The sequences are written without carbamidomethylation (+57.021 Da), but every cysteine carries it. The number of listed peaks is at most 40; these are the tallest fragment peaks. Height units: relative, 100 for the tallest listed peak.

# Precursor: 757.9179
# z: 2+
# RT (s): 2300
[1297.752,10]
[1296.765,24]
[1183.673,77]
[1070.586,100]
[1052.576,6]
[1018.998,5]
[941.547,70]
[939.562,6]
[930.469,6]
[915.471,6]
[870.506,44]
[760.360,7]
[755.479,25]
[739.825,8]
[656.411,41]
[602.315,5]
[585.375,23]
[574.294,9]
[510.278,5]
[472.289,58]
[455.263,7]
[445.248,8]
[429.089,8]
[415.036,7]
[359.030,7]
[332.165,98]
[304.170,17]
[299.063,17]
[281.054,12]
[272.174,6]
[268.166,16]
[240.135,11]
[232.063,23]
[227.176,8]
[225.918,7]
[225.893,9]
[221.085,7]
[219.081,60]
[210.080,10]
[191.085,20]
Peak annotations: y10 at 1070.59, b3 at 332.17, y11 at 1183.67, y9 at 941.55, b2 at 219.08, y4 at 472.29, y8 at 870.51, y6 at 656.41, y7 at 755.48, y12 at 1296.77, y5 at 585.38, a2 at 191.09, a3 at 304.17, b3-CH4SO at 268.17, b5 at 574.29, b4 at 445.25, int LL at 227.18, y4-NH3 at 455.26, b7 at 760.36, y10-H2O at 1052.58, b9 at 930.47
Peptide matches:
1) M(+15.99)ALLEADVALPVTR [99%]
Precursor mass error: +2.5 ppm
Share of listed intensity explained: 81%
Backbone bonds with an ion: 9 of 13
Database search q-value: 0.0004
Observed mass: 1513.821 Da

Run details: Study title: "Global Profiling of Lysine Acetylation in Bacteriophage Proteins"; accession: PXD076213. Enzyme used for proteolysis: trypsin. Data were collected with HCD fragmentation on Q Exactive HF.